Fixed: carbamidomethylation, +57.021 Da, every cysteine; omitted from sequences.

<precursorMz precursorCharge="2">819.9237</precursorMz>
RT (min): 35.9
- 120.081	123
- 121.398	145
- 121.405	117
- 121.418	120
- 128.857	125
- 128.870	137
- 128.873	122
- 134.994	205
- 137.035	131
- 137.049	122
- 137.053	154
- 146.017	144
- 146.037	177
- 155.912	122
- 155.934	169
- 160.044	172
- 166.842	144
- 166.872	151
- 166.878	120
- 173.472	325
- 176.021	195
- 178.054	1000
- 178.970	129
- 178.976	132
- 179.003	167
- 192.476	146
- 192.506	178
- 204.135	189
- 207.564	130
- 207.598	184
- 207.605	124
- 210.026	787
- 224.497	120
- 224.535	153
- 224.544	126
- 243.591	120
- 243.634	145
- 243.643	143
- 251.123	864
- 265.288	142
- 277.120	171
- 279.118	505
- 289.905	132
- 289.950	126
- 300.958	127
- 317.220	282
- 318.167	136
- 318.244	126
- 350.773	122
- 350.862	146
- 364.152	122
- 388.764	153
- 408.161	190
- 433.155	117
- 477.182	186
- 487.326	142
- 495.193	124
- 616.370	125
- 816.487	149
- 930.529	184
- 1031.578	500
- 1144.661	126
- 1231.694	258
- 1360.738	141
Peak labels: [(204.135, "y2 +GK"), (317.220, "y3 +L"), (487.326, "y5 +AV"), (616.370, "y6 +E"), (816.487, "y8 +SL"), (930.529, "y9 +N"), (1031.578, "y10 +T"), (1144.661, "y11 +I"), (1231.694, "y12 +S"), (1360.738, "y13 +E"), (279.118, "b2 +MF"), (408.161, "b3 +E"), (495.193, "b4 +S"), (477.182, "b4-H2O"), (251.123, "a2"), (364.152, "internal-FES"), (120.081, "imm. F")]
Ranked matches:
1. MFESITNSLEAVLGK 99%
PTMs: none
Chemical formula: C72H119N17O24S
Monoisotopic mass: 1637.8335 Da
Matched intensity: 33%
Backbone bonds with an ion: 10 of 14
Taxon: Kuenenia stuttgartiensis
Neutral mass: 1637.833 Da

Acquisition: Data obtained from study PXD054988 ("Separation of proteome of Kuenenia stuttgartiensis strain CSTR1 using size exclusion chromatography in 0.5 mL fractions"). Species: Candidatus Kuenenia stuttgartensis. Proteolysis: trypsin. Spectra were acquired by HCD fragmentation; the instrument was Orbitrap Fusion.